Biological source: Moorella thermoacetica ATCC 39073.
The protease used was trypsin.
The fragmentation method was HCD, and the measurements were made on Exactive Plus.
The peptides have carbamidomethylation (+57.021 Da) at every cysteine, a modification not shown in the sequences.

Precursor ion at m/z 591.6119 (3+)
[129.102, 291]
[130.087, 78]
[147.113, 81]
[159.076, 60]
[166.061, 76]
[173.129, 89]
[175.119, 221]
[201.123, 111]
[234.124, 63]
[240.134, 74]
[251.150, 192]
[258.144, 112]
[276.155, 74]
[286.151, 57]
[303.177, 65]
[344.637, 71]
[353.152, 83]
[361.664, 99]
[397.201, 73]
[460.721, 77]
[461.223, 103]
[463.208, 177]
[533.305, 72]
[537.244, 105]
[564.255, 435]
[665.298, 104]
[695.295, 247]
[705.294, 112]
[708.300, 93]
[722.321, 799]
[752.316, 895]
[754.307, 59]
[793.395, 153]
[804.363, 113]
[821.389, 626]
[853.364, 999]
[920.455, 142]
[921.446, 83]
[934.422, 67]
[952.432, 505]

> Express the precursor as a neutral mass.
In daltons, 1771.814, from (m/z − 1.00728) × 3.

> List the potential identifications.
IHGNDQGVVTGMTCQR
Est. probability: 0.99
Lower-ranked matches: none found

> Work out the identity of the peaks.
159.076 is int(TG), 173.129 is int(VT-28), 175.119 is y1, 201.123 is int(VT), 240.134 is int(VTG-18), 251.150 is b2, 258.144 is int(VTG), 286.151 is y2-17, 303.177 is y2, 353.152 is b7-17(2+), 361.664 is b7(2+), 463.208 is y3, 537.244 is b5, 564.255 is y4, 665.298 is b6, 695.295 is y5, 705.294 is b7-17, 722.321 is b7, 752.316 is y6, 793.395 is a8, 804.363 is b8-17, 821.389 is b8, 853.364 is y7, 920.455 is b9, 934.422 is y8-18, 952.432 is y8

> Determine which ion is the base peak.
The peak at m/z 853.364 is y7: the last 7 residues (TGMTCQR), charge 1+.

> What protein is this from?
Sulfide dehydrogenase (Flavoprotein) subunit SudA (Moth_1517, Q2RIB3), residues 344 to 359 (not unique: other genes encoding it, 1).

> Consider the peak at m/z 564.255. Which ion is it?
Identity of m/z 564.255: y4 - the last 4 residues (TCQR), charge 1+.

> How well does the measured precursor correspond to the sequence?
m/z calculated: 591.6104. Resulting error: +2.5 ppm.